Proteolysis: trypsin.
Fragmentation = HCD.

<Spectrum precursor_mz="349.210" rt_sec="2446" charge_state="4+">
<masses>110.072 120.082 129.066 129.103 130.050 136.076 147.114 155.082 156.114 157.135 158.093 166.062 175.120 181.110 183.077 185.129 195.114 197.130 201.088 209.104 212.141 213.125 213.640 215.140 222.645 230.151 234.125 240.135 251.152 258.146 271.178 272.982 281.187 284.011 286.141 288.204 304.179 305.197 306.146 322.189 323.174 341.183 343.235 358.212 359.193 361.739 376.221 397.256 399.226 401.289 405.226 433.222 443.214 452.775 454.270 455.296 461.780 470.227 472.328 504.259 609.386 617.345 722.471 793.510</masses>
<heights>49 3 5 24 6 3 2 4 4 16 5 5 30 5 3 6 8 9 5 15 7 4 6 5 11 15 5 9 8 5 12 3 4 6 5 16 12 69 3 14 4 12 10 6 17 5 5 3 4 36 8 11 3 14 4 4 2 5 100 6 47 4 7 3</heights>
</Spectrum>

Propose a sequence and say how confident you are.
TKEIEAIHAILR 99%

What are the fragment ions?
[(472.328, "y4"), (305.197, "y5++"), (110.072, "imm H"), (609.386, "y5"), (401.289, "y3"), (175.120, "y1"), (359.193, "b3"), (157.135, "int AI-CO"), (288.204, "y2"), (209.104, "int HA"), (230.151, "b2"), (452.775, "y8-H2O++"), (322.189, "int AIH"), (341.183, "b3-H2O"), (271.178, "y2-NH3"), (240.135, "int KE-H2O"), (251.152, "int IH"), (212.141, "b2-H2O"), (722.471, "y6"), (185.129, "int AI"), (181.110, "int HA-CO"), (158.093, "y1-NH3"), (201.088, "int EA"), (361.739, "y6++"), (258.146, "int KE"), (454.270, "b4-H2O"), (213.125, "b2-NH3"), (455.296, "y4-NH3"), (397.256, "y7++"), (793.510, "y7"), (183.077, "int EA-H2O"), (443.214, "int EIEA"), (461.780, "y8++")]

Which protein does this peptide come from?
Thyroid receptor-interacting protein 11 (TRIP11, Q15643), residues 54 to 65.

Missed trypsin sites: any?
n = 1; after K2.

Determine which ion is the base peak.
The ion y4 gives the peak at m/z 472.328; it corresponds to the last 4 residues (AILR), charge 1+.

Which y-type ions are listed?
y1, y2, y3, y4, y5, y6, y7 and y8.